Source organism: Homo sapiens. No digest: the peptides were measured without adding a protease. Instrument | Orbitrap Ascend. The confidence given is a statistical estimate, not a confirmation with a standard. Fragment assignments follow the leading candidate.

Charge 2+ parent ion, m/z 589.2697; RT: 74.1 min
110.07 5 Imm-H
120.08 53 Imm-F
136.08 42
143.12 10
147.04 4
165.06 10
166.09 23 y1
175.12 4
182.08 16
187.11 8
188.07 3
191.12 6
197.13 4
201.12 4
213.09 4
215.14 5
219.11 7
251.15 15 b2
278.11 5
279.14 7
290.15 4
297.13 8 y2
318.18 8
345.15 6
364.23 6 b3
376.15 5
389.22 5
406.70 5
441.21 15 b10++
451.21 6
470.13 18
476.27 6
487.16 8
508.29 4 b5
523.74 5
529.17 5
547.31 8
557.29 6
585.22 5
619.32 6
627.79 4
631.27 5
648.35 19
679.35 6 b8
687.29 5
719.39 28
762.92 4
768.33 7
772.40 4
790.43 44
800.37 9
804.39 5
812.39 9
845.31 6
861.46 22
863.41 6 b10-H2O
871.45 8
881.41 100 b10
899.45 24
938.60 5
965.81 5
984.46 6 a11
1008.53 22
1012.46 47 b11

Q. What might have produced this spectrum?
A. {"IHIGSGGGSDMF": 0.99}

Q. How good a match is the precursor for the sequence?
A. Compared with the calculated m/z (589.2690), the error amounts to +1.3 ppm.

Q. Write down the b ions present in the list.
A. b2, b3, b5, b8, b10 and b11.

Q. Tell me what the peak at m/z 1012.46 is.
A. That peak, m/z 1012.46, is b11: the first 11 residues (IHIGSGGGSDM), charge 1+.

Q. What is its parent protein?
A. Cdc42 effector protein 2 (CDC42EP2, O14613), residues 41 to 52.